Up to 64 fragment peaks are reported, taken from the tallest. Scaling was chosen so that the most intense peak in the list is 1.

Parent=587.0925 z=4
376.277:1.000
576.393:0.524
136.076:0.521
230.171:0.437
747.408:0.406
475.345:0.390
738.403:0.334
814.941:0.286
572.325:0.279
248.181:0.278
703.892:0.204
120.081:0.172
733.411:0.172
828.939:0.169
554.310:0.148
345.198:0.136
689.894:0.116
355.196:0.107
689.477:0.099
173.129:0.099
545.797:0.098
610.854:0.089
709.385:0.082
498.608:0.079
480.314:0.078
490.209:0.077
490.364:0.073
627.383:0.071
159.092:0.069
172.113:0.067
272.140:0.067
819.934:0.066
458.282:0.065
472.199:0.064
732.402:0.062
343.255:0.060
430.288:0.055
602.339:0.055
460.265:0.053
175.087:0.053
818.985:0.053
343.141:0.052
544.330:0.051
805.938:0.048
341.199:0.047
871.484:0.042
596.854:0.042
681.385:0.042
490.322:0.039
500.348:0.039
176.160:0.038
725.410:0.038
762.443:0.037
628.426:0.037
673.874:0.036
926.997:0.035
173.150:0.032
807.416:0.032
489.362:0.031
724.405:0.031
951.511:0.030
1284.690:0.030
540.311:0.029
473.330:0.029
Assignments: 376.277 [y1]; 475.345 [y2]; 576.393 [y3]; 689.477 [y4]; 762.443 [y10^2+]; 818.985 [y11^2+]; 345.198 [b1]; 458.282 [b2]; 572.325 [b3]; 709.385 [b4]; 355.196 [b4^2+]; 951.511 [b6]; 554.310 [b7^2+]; 610.854 [b8^2+]; 703.892 [b9^2+]; 747.408 [b10^2+]; 498.608 [b10^3+]; 828.939 [b11^2+]; 545.797 [b7-NH3^2+]; 602.339 [b8-NH3^2+]; 738.403 [b10-H2O^2+]; 819.934 [b11-H2O^2+]; 926.997 [b13-H2O^2+]; 430.288 [a2]; 544.330 [a3]; 681.385 [a4]; 136.076 [immonium Y]; 159.092 [immonium W]; 230.171 [cleaved tag]
Top hit: [TMT6plex]-DLNHIERLWSYLTVK[TMT6plex]
Confidence: 99%
PTMs: a TMT 6/10/11-plex tag on the N-terminus and a TMT 6/10/11-plex tag on K15 | Explained intensity: 69% | Cleavages seen: 14 of 14 | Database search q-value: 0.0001 | Neutral mass: 2344.341 Da | Stretches of unproven order: none

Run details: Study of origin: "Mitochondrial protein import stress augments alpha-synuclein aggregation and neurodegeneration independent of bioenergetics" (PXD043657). Organism of origin: Mus musculus. Sample conditions: material: spinal cord, Triton X-100 insoluble fraction; extract: 0.5% Triton X-100 insoluble fraction. Digestion protease: trypsin. The mass spectrometer used for acquisition was Orbitrap Fusion Lumos.